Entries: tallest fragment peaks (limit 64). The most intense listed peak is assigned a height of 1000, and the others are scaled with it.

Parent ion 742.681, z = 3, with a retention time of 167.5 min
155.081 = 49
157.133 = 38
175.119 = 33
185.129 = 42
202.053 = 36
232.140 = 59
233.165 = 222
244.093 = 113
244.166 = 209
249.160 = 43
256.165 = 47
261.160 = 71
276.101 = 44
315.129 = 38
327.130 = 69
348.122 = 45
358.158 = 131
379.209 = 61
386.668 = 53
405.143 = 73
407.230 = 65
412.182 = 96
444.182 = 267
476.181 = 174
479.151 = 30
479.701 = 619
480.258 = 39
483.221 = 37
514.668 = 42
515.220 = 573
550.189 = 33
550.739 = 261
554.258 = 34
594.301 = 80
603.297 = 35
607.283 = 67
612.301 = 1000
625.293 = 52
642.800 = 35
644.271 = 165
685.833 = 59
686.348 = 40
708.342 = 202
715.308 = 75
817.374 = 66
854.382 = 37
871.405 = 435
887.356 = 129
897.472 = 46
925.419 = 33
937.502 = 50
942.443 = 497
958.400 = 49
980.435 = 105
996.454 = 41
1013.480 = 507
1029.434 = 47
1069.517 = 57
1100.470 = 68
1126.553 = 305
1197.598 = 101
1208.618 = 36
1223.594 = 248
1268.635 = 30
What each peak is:
175.12  y1 +R
232.14  y2 +G
379.21  y3 +F
480.26  y4 +T
594.30  y5 +N
708.34  y6 +N
871.41  y7 +Y
942.44  y8 +A
1013.48  y9 +A
1197.60  y11 +AL
1268.64  y12 +A
276.10  b2 +(+57.02)-AM(+15.99)
405.14  b3 +E
476.18  b4 +A
644.27  b6 +PA
715.31  b7 +A
887.36  b9 +GD
958.40  b10 +A
1029.43  b11 +A
1100.47  b12 +A
854.38  y7-NH3
925.42  y8-NH3
996.45  y9-NH3
412.18  b4-CH4SO
244.09  internal-AGD
256.17  internal-AAL
315.13  internal-AAGD
348.12  internal-M(+15.99)EA
483.22  internal-PAAGDA
Likeliest peptide: (+57.02)-AM(+15.99)EAPAAGDAAALAAYNNTFGR
ID confidence: 0.55
Other candidates: AM(+15.99)E(+57.02)APAAGDAAALAAYNNTFGR (confidence 0.15)

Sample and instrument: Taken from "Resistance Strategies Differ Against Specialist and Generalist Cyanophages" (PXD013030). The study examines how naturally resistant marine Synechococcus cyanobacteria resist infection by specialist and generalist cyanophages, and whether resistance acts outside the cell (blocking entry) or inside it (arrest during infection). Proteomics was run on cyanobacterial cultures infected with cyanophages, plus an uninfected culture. Experimental condition: organism: Synechococcus; treatment: cyanophage infection. Digestion: trypsin. Measured on Q Exactive (HCD).